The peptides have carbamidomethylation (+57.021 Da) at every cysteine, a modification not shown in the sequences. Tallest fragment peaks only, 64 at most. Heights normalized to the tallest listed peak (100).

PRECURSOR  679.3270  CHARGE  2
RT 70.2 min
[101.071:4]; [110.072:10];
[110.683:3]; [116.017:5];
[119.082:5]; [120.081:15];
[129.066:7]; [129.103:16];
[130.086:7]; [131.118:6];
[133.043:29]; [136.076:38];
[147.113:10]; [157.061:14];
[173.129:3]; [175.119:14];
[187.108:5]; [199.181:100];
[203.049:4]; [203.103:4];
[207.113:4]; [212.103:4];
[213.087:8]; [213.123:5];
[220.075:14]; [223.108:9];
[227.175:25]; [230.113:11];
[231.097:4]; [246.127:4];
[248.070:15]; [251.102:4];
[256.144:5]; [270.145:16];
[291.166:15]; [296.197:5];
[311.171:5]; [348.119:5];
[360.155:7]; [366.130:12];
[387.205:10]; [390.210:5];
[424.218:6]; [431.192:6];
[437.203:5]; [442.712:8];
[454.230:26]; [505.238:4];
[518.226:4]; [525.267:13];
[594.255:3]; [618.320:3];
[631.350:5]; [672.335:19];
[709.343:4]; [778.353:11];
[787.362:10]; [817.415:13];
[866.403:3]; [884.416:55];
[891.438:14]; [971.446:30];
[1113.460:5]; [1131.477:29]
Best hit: LICSPDFAYGSK
Estimated confidence: high
Also possible: none
Elemental formula: C61H92N14O19S; Monoisotopic mass: 1356.6384 Da; Error: +0.8 ppm; Cleavages seen: 9 of 11; Taxon: Dicentrarchus labrax; Order not fixed by the main ion series: G10-S11
Peak assignments: 120.081 -> imm F | 129.103 -> y1-H2O | 130.086 -> y1-NH3 | 133.043 -> imm C(cam) | 136.076 -> imm Y | 147.113 -> y1 | 199.181 -> a2 | 213.087 -> int PD | 220.075 -> int CS-CO | 227.175 -> b2 | 248.070 -> int CS | 291.166 -> y3 | 360.155 -> int PDF | 387.205 -> b3 | 431.192 -> int PDFA | 437.203 -> y4-NH3 | 442.712 -> y8++ | 454.230 -> y4 | 525.267 -> y5 | 594.255 -> int PDFAY | 672.335 -> y6 | 787.362 -> y7 | 866.403 -> y8-H2O | 884.416 -> y8 | 971.446 -> y9 | 1113.460 -> y10-H2O | 1131.477 -> y10

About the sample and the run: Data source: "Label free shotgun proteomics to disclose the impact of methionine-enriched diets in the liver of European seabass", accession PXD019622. The biological material was derived from Dicentrarchus labrax. Recorded for this sample: material: liver; time: 85 days of feeding. The protein sample was treated with trypsin for digestion. Instrument used: Q Exactive.